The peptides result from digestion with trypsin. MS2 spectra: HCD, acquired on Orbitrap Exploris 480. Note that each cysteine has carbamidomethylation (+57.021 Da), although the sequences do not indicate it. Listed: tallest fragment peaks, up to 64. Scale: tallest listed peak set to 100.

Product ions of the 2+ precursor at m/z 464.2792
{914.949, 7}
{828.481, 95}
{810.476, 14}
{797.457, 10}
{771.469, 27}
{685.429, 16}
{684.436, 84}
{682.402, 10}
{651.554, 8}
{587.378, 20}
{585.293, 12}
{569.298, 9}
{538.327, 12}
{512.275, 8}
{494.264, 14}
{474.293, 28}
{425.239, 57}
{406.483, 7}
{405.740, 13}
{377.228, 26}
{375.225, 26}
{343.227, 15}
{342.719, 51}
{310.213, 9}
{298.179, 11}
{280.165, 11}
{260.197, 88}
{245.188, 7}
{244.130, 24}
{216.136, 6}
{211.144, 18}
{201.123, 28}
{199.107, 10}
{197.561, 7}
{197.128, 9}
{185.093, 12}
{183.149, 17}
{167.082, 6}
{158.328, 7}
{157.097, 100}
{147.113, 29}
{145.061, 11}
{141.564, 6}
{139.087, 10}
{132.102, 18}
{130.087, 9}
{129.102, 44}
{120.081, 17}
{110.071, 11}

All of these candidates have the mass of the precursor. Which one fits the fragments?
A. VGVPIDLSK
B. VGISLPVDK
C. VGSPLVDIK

Answer: C

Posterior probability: 99%
Peak annotations:
m/z 129.102: a2
m/z 130.087: y1-NH3
m/z 139.087: b2-H2O
m/z 145.061: int GS
m/z 147.113: y1
m/z 157.097: b2
m/z 167.082: int SP-H2O
m/z 183.149: int PL-CO
m/z 185.093: int SP
m/z 211.144: int PL
m/z 216.136: a3
m/z 244.130: b3
m/z 260.197: y2
m/z 280.165: int SPL-H2O
m/z 298.179: int SPL
m/z 310.213: int PLV
m/z 342.719: y6++
m/z 375.225: y3
m/z 377.228: y7-H2O++
m/z 405.740: y8-H2O++
m/z 425.239: int PLVD
m/z 474.293: y4
m/z 538.327: int PLVDI
m/z 587.378: y5
m/z 684.436: y6
m/z 771.469: y7
m/z 810.476: y8-H2O
m/z 828.481: y8